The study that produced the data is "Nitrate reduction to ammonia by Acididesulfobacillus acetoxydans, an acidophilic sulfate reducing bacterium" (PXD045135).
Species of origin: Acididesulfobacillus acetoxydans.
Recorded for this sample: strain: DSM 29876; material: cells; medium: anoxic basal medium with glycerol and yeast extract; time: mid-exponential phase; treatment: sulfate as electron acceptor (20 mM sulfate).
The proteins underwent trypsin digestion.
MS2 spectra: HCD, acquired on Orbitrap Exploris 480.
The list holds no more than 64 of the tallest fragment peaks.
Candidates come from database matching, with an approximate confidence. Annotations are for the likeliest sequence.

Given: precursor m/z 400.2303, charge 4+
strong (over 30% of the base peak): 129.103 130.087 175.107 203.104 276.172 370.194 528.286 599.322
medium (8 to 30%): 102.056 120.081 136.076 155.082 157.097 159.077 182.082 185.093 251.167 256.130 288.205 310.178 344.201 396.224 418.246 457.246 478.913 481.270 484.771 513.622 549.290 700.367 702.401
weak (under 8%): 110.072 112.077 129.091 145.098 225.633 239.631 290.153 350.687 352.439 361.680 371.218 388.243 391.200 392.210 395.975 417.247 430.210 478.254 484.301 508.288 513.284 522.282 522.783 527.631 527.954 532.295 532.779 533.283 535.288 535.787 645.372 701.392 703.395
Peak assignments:
388.243	y3 +GRR
130.087	y3^3+
251.167	y4^2+ +L
344.201	y6^2+ +GE
522.282	y9^2+ +ENI
481.270	y12^3+ +RLE
484.771	b8^2+
549.290	b9^2+ +E
371.218	y3-17
484.301	y4-17
513.284	y9-18^2+
391.200	b6-17^2+
703.395	b12-18^2+
395.975	prec-17^4+
102.056	Imm-E
396.224	prec-17^4+ M+1
522.783	y9^2+ M+1
Best hit: RRLEENIGELGRR
Probability correct: 99%
Alternative assignments: n/a
Modified residues: none
Molecular formula: C65H116N26O21
Calculated monoisotopic mass: 1596.8808 Da
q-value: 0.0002
Protein match: Methionine synthase vitamin-B12 independent (DEACI_0215, A0A8S0VYC9)
Residues: 317-329
Neutral mass: 1596.892 Da
Order taken from the database: R2-E4, E5-I7, G11-R13
Another precursor seems to contribute: TTAAFKY, charge 2, m/z 401.21; its peaks: y1 182.082, b2 203.104, y2 310.178, y3 457.246, y4 528.286, y5 599.322, y6 700.367